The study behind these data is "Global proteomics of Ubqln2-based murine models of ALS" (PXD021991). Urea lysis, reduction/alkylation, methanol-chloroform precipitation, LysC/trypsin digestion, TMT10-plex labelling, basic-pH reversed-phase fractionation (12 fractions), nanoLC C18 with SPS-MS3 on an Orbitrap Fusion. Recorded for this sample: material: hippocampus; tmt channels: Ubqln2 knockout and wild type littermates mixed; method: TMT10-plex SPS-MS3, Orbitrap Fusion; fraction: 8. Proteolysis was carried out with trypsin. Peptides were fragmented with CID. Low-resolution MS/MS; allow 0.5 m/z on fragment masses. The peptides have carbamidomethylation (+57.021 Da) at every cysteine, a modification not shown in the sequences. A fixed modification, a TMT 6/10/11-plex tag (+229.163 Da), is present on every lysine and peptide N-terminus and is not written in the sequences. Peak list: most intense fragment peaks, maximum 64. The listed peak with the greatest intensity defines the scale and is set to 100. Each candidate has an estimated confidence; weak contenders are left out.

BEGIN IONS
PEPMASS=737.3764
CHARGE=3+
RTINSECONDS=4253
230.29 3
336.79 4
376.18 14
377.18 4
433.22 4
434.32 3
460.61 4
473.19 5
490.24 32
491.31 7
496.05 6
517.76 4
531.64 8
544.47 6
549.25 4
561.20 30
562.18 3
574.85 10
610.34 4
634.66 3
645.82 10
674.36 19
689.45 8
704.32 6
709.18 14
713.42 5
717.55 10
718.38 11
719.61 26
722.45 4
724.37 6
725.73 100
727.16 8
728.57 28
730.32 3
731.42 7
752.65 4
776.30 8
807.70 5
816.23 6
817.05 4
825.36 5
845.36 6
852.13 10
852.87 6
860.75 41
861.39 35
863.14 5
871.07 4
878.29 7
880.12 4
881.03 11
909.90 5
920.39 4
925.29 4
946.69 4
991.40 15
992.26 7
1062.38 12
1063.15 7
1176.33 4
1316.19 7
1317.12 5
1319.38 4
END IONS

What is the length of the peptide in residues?
Residues: 16.

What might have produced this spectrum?
1. QEEFDIANNGSSQANK: 0.99

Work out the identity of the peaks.
y1: 376.18
y1 isotope: 377.18
y7(2+): 460.61
y2-17: 473.19
y2: 490.24
y2 isotope: 491.31
y8(2+): 517.76
y3: 561.20
y3 isotope: 562.18
y9(2+): 574.85
y10(2+): 610.34
b9(2+): 645.82
b10(2+): 674.36
y4: 689.45
b11-18(2+) or b11-17(2+): 709.18
b11(2+): 717.55
y12(2+): 724.37
y5: 776.30
b13(2+): 825.36
y6-18: 845.36
b14(2+): 860.75
b5: 878.29
y7: 920.39
b6: 991.40
b6 isotope: 992.26
b7: 1062.38
b8: 1176.33

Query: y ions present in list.
y1, y2, y3, y4, y5, y7, y8, y9, y10 and y12.

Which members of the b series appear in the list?
b5, b6, b7, b8, b9, b10, b11, b13 and b14.

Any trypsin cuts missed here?
The peptide contains none.